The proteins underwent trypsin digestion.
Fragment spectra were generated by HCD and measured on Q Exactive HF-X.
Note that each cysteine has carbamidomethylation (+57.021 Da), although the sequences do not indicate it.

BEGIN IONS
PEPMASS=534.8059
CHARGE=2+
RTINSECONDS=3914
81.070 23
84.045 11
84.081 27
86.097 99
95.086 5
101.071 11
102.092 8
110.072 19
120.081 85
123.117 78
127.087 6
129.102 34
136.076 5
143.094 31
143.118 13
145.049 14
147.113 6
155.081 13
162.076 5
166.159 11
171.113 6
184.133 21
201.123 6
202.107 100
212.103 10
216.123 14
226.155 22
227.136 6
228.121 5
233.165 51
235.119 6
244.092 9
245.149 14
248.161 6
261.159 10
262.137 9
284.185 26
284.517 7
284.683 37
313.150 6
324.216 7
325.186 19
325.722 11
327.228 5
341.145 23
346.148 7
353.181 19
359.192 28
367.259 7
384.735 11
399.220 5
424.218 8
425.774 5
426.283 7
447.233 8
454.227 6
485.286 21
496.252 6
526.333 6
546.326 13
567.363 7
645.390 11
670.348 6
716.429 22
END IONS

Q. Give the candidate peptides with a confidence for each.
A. (pyro)-QAAVAVANLTK
Estimated confidence: confident

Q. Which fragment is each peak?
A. L/I immonium at 86.097, y1-18 at 129.102, K-17 immonium at 84.081, y7 at 716.429, b4 at 353.181, a4 at 325.186, y5 at 546.326, a2 at 155.081, a1 at 84.045, y6 at 645.390, Q immonium at 101.071, b5 at 424.218, y1 at 147.113, y2 at 248.161

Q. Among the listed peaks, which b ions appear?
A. b4 and b5.

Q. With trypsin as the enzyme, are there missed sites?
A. None were missed.